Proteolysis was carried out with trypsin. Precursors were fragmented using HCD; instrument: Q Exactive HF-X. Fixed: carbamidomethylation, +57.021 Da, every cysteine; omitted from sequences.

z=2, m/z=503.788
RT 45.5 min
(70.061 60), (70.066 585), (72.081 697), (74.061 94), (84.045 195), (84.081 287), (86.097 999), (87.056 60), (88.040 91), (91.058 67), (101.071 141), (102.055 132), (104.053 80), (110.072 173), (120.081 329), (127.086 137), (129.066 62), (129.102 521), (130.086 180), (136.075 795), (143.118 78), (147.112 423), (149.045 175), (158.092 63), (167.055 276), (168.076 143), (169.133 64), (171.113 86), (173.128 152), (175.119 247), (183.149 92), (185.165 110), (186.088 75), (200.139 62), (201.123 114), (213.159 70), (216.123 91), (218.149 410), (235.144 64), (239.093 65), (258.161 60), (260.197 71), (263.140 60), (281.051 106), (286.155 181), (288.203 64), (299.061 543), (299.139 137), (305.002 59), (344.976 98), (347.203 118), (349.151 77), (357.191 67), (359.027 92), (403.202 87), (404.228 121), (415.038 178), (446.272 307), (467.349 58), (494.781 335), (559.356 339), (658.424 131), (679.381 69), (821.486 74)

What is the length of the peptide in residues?
9 residues long.

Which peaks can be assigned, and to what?
175.119 = y1 +R; 347.203 = y3 +TA; 446.272 = y4 +V; 559.356 = y5 +I; 658.424 = y6 +V; 821.486 = y7 +Y; 186.088 = b2 +QG; 349.151 = b3 +Y; 168.076 = b2-H2O; 101.071 = a1; 158.092 = a2; 494.781 = prec-H2O^2; 72.081 = Imm-V; 74.061 = Imm-T; 84.045 = Imm-Q-NH3; 86.097 = Imm-L/I; 136.075 = Imm-Y

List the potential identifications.
QGYVIVTAR
Confidence: 99%

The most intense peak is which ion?
Peak at m/z 86.097, assigned Imm-L/I: the immonium ion of leucine or isoleucine.

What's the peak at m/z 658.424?
Assignment for m/z 658.424: y6, i.e. the last 6 residues (VIVTAR), charge 1+.

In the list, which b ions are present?
b2 and b3.